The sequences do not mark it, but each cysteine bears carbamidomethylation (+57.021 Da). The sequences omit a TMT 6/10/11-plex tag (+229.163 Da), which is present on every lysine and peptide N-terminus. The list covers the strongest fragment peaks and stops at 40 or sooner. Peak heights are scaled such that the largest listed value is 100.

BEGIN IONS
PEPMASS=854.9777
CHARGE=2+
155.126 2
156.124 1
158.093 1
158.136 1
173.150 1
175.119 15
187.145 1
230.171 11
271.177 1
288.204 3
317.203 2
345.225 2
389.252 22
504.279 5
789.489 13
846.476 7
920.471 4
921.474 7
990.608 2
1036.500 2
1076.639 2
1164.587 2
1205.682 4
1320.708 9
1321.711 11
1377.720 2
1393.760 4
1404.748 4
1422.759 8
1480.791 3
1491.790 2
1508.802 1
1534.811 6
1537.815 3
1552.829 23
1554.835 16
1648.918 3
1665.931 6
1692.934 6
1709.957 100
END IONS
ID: SKDTVSEDTIR (almost certain)
Precursor error: -0.0 ppm
Bond coverage: 7 of 10
Source protein: Ribosome-recycling factor, mitochondrial (MRRF, Q96E11)
Position in protein: 222-232
Organism: Homo sapiens
Order not fixed by the main ion series: K2-D3, T4-S6
Fragment ions: {"175.119": "y1", "288.204": "y2", "389.252": "y3", "504.279": "y4", "920.471": "y8", "317.203": "b1", "789.489": "b3", "1076.639": "b6", "1205.682": "b7", "1320.708": "b8", "158.093": "y1-NH3", "271.177": "y2-NH3", "230.171": "whole tag", "1321.711": "b8 M+1"}

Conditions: This one is from Homo sapiens. Sample details: strain: iPSC line with NKX2-1 GFP and SFTPC tdTomato reporters; material: iPSC-derived alveolar epithelial type 2 cells; genotype: doxycycline-inducible KRAS G12D in AAVS1; extract: whole proteome; tmt mix: doxycycline vs vehicle. Enzyme used for proteolysis: trypsin. Source instrument: Q Exactive HF-X. The peak lists were processed by MaxQuant, which moves fragments of known charge to their 1+ m/z.